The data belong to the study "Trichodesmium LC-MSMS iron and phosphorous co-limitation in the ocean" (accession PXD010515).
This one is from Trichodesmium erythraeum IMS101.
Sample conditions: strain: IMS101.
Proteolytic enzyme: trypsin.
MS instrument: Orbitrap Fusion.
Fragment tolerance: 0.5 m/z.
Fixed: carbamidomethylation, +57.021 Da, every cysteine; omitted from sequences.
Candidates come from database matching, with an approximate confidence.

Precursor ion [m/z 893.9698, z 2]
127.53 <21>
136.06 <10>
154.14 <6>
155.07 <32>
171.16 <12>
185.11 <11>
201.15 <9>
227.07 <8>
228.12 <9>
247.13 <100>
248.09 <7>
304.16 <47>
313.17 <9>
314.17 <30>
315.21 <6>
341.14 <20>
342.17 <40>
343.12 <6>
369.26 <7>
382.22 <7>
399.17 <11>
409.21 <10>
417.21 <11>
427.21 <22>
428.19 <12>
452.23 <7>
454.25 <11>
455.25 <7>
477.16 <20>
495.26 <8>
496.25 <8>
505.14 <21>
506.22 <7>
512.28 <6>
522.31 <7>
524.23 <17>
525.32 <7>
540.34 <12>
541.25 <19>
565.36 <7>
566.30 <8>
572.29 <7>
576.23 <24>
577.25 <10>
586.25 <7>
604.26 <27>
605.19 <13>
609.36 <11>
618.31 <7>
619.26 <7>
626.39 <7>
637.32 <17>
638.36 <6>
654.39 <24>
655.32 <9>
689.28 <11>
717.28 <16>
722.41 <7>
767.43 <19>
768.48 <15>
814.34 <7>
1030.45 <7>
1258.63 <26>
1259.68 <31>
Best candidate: LAELINLPEDYVIGPM (confidence 99%)
Calculated mass: 1785.9223 Da | Intensity explained: 38% | Cleavages seen: 9 of 15 | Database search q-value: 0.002 | Protein match: Nitroreductase (Tery_2657, Q111H3) | Protein positions: 157-172 | Measured neutral mass: 1785.925 Da | Stretches of unproven order: L1-A2, P8-V12, P15-M16
What each peak is: 136.06 [imm(Y)]; 185.11 [b2]; 247.13 [y2]; 304.16 [y3]; 314.17 [b3]; 399.17 [y4-H2O or a4]; 409.21 [b4-H2O]; 417.21 [y4]; 427.21 [b4]; 512.28 [a5]; 522.31 [b5-H2O]; 540.34 [b5]; 626.39 [a6]; 637.32 [b6-NH3]; 638.36 [b6-NH3 iso1]; 654.39 [b6]; 655.32 [b6 iso1]; 767.43 [b7]